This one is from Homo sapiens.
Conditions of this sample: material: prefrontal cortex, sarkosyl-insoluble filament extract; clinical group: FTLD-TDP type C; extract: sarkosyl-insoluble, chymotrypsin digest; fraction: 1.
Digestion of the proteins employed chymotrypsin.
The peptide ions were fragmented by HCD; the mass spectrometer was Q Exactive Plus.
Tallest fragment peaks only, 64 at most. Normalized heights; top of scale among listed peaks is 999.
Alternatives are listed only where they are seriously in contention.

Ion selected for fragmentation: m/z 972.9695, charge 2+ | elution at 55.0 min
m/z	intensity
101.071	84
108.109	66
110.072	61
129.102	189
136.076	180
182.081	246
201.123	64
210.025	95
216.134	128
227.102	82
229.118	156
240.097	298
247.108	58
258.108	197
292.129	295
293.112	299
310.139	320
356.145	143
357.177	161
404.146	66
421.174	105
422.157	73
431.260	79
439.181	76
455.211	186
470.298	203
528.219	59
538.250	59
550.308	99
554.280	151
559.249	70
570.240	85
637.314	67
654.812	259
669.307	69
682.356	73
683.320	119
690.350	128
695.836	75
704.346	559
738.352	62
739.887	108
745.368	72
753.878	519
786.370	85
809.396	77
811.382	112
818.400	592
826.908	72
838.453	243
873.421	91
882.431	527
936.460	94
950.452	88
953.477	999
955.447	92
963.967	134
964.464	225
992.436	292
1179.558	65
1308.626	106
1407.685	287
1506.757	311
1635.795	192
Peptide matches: {"SKSKHNGVDPEEVVEQY": "99%"}
Calculated monoisotopic mass: 1943.9225 Da
Precursor mass error: +1.0 ppm
Cleavages seen: 10 of 16
Protein's organism: Homo sapiens
Neutral mass: 1943.924 Da
Specificity: one end was not made by the enzyme
Order taken from the database: S1-K2, S3-K4, H5-N6, G7-V8, P10-E12
Peak labels: 182.081 [y1], 310.139 [y2], 439.181 [y3], 538.250 [y4], 637.314 [y5], 216.134 [b2], 431.260 [b4], 682.356 [b6], 838.453 [b8], 953.477 [b9], 1308.626 [b12], 654.812 [b12++], 1407.685 [b13], 704.346 [b13++], 1506.757 [b14], 753.878 [b14++], 1635.795 [b15], 818.400 [b15++], 882.431 [b16++], 292.129 [y2-H2O], 293.112 [y2-NH3], 421.174 [y3-H2O], 422.157 [y3-NH3], 550.308 [b5-H2O], 936.460 [b9-NH3], 695.836 [b13-NH3++], 745.368 [b14-NH3++], 809.396 [b15-H2O++], 873.421 [b16-H2O++], 963.967 [p-H2O++], 201.123 [internal EV-CO], 227.102 [internal PE], 229.118 [internal EV], 240.097 [internal EQ-H2O], 258.108 [internal EQ], 356.145 [internal PEE], 357.177 [internal VEQ], 455.211 [internal PEEV], 554.280 [internal PEEVV], 683.320 [internal PEEVVE], 101.071 [immonium Q], 110.072 [immonium H], 136.076 [immonium Y], 964.464 [p-H2O++ iso1]